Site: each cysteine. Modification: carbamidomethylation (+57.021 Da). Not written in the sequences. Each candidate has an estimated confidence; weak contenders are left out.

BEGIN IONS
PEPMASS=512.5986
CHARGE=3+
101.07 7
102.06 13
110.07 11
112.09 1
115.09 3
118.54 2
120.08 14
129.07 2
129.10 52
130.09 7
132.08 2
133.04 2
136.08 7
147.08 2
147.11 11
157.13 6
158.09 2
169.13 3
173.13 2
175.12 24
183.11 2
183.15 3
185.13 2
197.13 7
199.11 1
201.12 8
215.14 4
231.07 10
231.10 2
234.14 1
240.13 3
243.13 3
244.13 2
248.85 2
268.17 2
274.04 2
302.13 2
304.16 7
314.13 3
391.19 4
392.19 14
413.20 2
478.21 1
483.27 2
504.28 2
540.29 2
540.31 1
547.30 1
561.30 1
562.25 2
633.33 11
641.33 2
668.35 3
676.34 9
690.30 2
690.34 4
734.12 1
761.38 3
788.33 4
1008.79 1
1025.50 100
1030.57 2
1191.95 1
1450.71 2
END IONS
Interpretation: RLYNEVAEEKER 0.90
Monoisotopic mass: 1534.7740 Da
Precursor mass error: +0.0 ppm
Intensity explained: 18%
Cleavages seen: 7 of 11
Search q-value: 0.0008
From protein: Centrosomal protein of 131 kDa (Cep131, Q62036)
Location: 772-783
Organism: Mus musculus
Annotated peaks: 175.12 is y1 | 304.16 is y2 | 561.30 is y4 | 690.34 is y5 | 761.38 is y6 | 547.30 is b4 | 676.34 is b5 | 158.09 is y1-NH3 | 102.06 is imm(E) | 112.09 is imm(R-NH3) | 136.08 is imm(Y)

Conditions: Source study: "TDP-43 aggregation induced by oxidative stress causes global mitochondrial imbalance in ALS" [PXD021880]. Organism(s): Mus musculus. enzyme=trypsin. For these measurements the instrument was Q Exactive HF. These are deconvoluted peaks, so an ion of higher charge, the precursor included, can appear at its 1+ m/z.